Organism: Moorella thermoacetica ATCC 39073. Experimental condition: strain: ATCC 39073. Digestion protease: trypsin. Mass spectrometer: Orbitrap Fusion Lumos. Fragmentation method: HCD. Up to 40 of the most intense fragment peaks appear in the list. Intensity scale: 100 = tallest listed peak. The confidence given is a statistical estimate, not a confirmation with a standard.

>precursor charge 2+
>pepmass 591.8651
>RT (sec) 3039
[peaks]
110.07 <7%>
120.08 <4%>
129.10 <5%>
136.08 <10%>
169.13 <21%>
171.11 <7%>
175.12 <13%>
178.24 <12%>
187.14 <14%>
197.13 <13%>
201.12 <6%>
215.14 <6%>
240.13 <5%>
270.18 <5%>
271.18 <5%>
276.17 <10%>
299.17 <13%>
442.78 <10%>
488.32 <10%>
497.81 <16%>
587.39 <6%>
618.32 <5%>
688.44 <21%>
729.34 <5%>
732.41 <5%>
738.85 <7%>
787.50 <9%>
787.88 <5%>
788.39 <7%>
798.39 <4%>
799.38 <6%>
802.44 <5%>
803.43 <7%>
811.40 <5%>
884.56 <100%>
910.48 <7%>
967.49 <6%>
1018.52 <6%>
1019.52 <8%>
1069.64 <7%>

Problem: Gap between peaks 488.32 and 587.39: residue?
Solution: The peaks are 99.07 apart, matching valine (V) with residue mass 99.07.

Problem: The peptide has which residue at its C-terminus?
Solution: R, that is, arginine.

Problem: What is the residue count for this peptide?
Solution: 11 residues in total.

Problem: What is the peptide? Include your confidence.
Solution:
1. IGQPVTVLVTR (very high)

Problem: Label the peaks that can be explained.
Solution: 169.13 is int PV-CO; 171.11 is b2; 175.12 is y1; 197.13 is int PV; 201.12 is int VT; 271.18 is a3; 276.17 is y2; 299.17 is b3; 442.78 is y8^2+; 488.32 is y4; 497.81 is y9-H2O^2+; 587.39 is y5; 688.44 is y6; 787.50 is y7; 884.56 is y8; 1069.64 is y10

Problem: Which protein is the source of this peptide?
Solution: Ribonuclease R (rnr, Q2RLT1), residues 679 to 689; number of other genes with the same peptide: 1.

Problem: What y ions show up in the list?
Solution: y1, y2, y4, y5, y6, y7, y8 and y10.

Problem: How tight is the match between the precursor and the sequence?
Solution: The calculated m/z is 591.8639, so the error is +2.1 ppm.